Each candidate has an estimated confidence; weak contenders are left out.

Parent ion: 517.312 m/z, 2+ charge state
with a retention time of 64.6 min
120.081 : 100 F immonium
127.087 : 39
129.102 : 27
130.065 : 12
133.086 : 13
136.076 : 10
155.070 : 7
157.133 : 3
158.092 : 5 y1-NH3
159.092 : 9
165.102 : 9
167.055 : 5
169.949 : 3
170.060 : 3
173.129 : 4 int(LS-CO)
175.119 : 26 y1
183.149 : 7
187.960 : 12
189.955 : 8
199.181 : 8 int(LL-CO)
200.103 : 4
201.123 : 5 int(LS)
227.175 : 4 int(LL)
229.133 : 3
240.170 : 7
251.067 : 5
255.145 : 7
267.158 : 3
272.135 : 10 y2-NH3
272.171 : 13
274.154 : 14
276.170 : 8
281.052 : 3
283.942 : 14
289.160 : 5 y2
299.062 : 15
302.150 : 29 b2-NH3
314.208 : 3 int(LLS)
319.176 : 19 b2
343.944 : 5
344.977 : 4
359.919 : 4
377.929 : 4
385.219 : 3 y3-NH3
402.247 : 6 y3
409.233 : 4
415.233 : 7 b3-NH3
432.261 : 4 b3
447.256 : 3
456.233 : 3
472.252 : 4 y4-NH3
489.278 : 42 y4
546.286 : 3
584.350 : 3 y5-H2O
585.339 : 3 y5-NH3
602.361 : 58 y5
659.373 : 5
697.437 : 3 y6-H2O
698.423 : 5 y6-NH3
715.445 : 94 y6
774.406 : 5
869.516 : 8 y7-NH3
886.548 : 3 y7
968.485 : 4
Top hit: FK(carb)LLSLNR
Certainty: high
Modifications: carbamylation on K2
Chemical formula: C47H80N14O12
Cleavages seen: 7 of 7
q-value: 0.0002
Species: Salpingoeca rosetta
Precursor neutral mass: 1032.609 Da
Order not fixed by the main ion series: none

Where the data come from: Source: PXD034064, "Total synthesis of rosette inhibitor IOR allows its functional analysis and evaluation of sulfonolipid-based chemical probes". The peptides come from proteins digested with trypsin.